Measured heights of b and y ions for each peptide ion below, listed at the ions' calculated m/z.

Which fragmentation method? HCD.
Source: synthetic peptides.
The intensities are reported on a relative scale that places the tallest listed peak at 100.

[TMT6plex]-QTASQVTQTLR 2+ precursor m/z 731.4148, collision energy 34
175.119 100% [y1]
358.229 100% [b1]
459.276 33% [b2]
530.314 33% [b3]
617.346 33% [b4]
618.357 22% [y5]
745.404 56% [b5]
844.473 56% [b6]
845.484 33% [y7]
932.516 33% [y8]
945.520 22% [b7]
1003.553 22% [y9]
1104.601 56% [y10]
1287.711 22% [b10]

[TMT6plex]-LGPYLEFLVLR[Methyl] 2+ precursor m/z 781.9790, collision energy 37
189.135 100% [y1]
302.219 10% [y2]
331.223 4% [y5++]
343.254 73% [b1]
400.276 43% [b2]
401.287 8% [y3]
514.371 5% [y4]
582.345 5% [y9++]
660.392 30% [b4]
661.440 24% [y5]
773.476 30% [b5]
790.482 11% [y6]
902.518 61% [b6]
1049.587 44% [b7]
1066.630 6% [y8]
1162.671 31% [b8]
1163.682 37% [y9]
1220.704 65% [y10]
1261.739 17% [b9]
1374.823 9% [b10]

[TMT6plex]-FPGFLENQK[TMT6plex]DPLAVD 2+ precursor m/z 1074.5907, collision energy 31
377.239 47% [b1]
474.291 1% [b2]
514.287 6% [y5]
678.381 6% [b4]
760.437 9% [b9++]
791.465 4% [b5]
809.438 2% [y12++]
817.951 100% [b10++]
866.477 5% [b11++]
886.475 8% [y14++]
920.508 4% [b6]
923.019 20% [b12++]
958.538 27% [b13++]
986.572 3% [y7]
1008.072 26% [b14++]
1034.551 2% [b7]
1228.673 2% [y9]
1357.716 2% [y10]
1771.943 2% [y14]

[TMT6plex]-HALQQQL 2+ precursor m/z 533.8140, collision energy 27
132.102 9% [y1]
260.160 30% [y2]
340.208 41% [b4++]
367.229 9% [b1]
388.219 12% [y3]
404.237 84% [b5++]
438.266 20% [b2]
468.267 100% [b6++]
516.278 16% [y4]
551.350 56% [b3]
679.409 88% [b4]
807.467 58% [b5]

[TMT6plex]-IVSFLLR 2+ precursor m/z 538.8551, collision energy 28
175.119 100% [y1]
288.203 3% [y2]
343.254 43% [b1]
442.323 14% [b2]
529.355 19% [b3]
548.355 6% [y4]
635.388 16% [y5]
676.423 38% [b4]
734.456 42% [y6]
789.507 72% [b5]
902.591 52% [b6]

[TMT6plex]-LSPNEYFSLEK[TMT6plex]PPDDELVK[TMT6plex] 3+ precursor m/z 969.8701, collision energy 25
343.254 21% [b1]
376.276 17% [y1]
430.286 18% [b2]
475.344 5% [y2]
571.319 20% [y8++]
588.428 6% [y3]
641.382 1% [b4]
717.471 24% [y4]
749.948 34% [y9++]
770.425 7% [b5]
814.469 6% [y10++]
832.498 24% [y5]
871.011 4% [y11++]
883.990 100% [b11++]
914.527 6% [y12++]
932.516 7% [b12++]
933.488 8% [b6]
947.525 3% [y6]
988.061 3% [y13++]
1038.556 30% [b14++]
1044.578 7% [y7]
1069.593 5% [y14++]
1080.556 4% [b7]
1096.070 21% [b15++]
1134.114 2% [y15++]
1141.630 59% [y8]
1167.588 2% [b8]
1217.133 2% [b17++]
1239.662 13% [y17++]
1266.667 7% [b18++]
1280.672 2% [b9]
1283.178 12% [y18++]
1409.715 10% [b10]
1627.931 1% [y10]
1766.973 2% [b11]

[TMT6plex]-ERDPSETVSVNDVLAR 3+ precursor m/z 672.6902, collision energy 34
175.119 35% [y1]
258.161 8% [b2++]
315.674 100% [b3++]
359.240 8% [y3]
393.727 4% [y7++]
458.309 50% [y4]
472.238 27% [b6++]
522.762 27% [b7++]
572.296 27% [b8++]
573.336 12% [y5]
601.822 4% [y11++]
615.812 31% [b9++]
630.341 12% [b3]
665.346 15% [b10++]
687.378 31% [y6]
722.367 12% [b11++]
779.881 73% [b12++]
786.447 15% [y7]
829.429 23% [y15++]
873.479 46% [y8]
885.957 8% [b14++]
921.476 4% [b15++]
972.547 12% [y9]
1073.595 12% [y10]
1386.722 12% [y13]

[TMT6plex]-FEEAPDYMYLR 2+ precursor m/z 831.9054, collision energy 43
175.119 85% [y1]
288.203 15% [y2]
377.239 35% [b1]
451.266 12% [y3]
506.281 47% [b2]
582.307 7% [y4]
635.324 83% [b3]
706.361 65% [b4]
745.370 100% [y5]
860.397 4% [y6]
918.441 92% [b6]
957.450 14% [y7]
1028.487 18% [y8]
1081.504 18% [b7]
1157.530 8% [y9]
1212.544 5% [b8]
1286.572 5% [y10]

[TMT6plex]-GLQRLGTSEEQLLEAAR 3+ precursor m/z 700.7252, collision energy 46
175.119 100% [y1]
246.156 14% [y2]
287.192 22% [b1]
317.193 49% [y3]
342.721 14% [b4++]
400.276 42% [b2]
446.236 21% [y4]
521.814 6% [b8++]
528.334 31% [b3]
559.320 22% [y5]
586.335 37% [b9++]
650.857 53% [b10++]
672.404 19% [y6]
714.886 80% [b11++]
771.428 12% [b12++]
800.462 16% [y7]
929.505 12% [y8]
963.528 5% [b16++]
1058.548 5% [y9]
1145.580 10% [y10]
1246.627 4% [y11]
1303.649 9% [y12]
1416.733 5% [y13]

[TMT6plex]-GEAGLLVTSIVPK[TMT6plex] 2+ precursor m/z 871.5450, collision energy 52
287.192 23% [b1]
376.276 25% [y1]
416.234 50% [b2]
473.328 41% [y2]
487.271 33% [b3]
544.293 100% [b4]
572.397 2% [y3]
657.377 77% [b5]
770.461 32% [b6]
869.529 8% [b7]
970.577 2% [b8]

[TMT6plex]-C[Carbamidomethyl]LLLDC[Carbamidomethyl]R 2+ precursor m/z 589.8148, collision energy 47
175.119 25% [y1]
335.150 100% [y2]
390.201 53% [b1]
450.177 2% [y3]
503.285 32% [b2]
563.261 1% [y4]
616.369 15% [b3]
676.345 1% [y5]
729.453 2% [b4]
789.429 1% [y6]
844.480 3% [b5]

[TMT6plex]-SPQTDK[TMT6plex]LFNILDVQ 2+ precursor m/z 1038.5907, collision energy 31
147.076 3% [y1]
246.145 2% [y2]
317.202 14% [b1]
474.256 1% [y4]
542.314 1% [b3]
614.869 5% [b7++]
688.403 7% [b8++]
745.424 22% [b9++]
758.388 12% [b5]
801.966 29% [b10++]
858.508 22% [b11++]
880.493 3% [y13++]
916.022 100% [b12++]
965.556 29% [b13++]
1115.646 1% [b6]
1228.730 1% [b7]
1318.793 3% [y9]
1375.799 1% [b8]
1489.842 1% [b9]
1759.979 2% [y13]

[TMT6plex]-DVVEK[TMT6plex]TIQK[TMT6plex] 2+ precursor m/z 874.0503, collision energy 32
345.197 29% [b1]
376.276 40% [y1]
444.266 21% [b2]
504.334 30% [y2]
538.366 27% [y5++]
543.334 22% [b3]
565.845 8% [b6++]
602.887 13% [y6++]
617.418 17% [y3]
622.387 7% [b7++]
652.421 14% [y7++]
672.377 19% [b4]
686.416 21% [b8++]
701.955 100% [y8++]
718.466 24% [y4]
1029.635 15% [b5]
1075.724 15% [y5]
1130.682 9% [b6]
1204.767 18% [y6]
1243.766 14% [b7]
1303.835 14% [y7]
1371.825 13% [b8]
1402.903 7% [y8]